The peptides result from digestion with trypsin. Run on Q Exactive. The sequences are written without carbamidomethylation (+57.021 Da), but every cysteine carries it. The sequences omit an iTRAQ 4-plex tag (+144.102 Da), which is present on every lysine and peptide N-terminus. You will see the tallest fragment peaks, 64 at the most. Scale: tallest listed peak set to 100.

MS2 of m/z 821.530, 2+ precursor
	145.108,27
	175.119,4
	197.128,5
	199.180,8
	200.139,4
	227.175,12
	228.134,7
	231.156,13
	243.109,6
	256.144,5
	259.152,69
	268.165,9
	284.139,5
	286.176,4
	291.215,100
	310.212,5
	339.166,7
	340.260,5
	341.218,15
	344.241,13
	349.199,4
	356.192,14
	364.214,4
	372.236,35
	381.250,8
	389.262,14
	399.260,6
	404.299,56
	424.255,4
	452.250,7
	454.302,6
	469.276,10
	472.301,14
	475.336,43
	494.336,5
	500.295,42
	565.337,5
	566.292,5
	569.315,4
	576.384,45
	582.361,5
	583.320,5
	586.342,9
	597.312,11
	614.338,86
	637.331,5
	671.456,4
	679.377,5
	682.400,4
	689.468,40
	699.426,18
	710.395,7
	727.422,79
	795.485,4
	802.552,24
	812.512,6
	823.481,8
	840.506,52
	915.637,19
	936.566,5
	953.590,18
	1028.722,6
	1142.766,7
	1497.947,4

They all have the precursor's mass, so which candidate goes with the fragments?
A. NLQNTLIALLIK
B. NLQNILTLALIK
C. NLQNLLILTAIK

Candidate C, NLQNLLILTAIK.

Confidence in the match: very high, 99%
What each peak is: 145.108 -> whole tag, 199.180 -> internal-LL-CO, 200.139 -> internal-NL-CO, 227.175 -> internal-LL, 228.134 -> internal-NL, 231.156 -> a1, 243.109 -> internal-QN, 259.152 -> b1, 268.165 -> internal-LTA-H2O, 286.176 -> internal-LTA, 291.215 -> y1, 340.260 -> internal-LLI, 341.218 -> internal-NLL, 344.241 -> a2, 356.192 -> internal-LQN, 372.236 -> b2, 399.260 -> internal-ILTA, 404.299 -> y2, 454.302 -> internal-NLLI, 469.276 -> internal-LQNL, 472.301 -> a3, 475.336 -> y3, 500.295 -> b3, 576.384 -> y4, 586.342 -> a4, 597.312 -> b4-NH3, 614.338 -> b4, 671.456 -> y5-H2O, 689.468 -> y5, 699.426 -> a5, 710.395 -> b5-NH3, 727.422 -> b5, 802.552 -> y6, 812.512 -> a6, 823.481 -> b6-NH3, 840.506 -> b6, 915.637 -> y7, 936.566 -> b7-NH3, 953.590 -> b7, 1028.722 -> y8, 1142.766 -> y9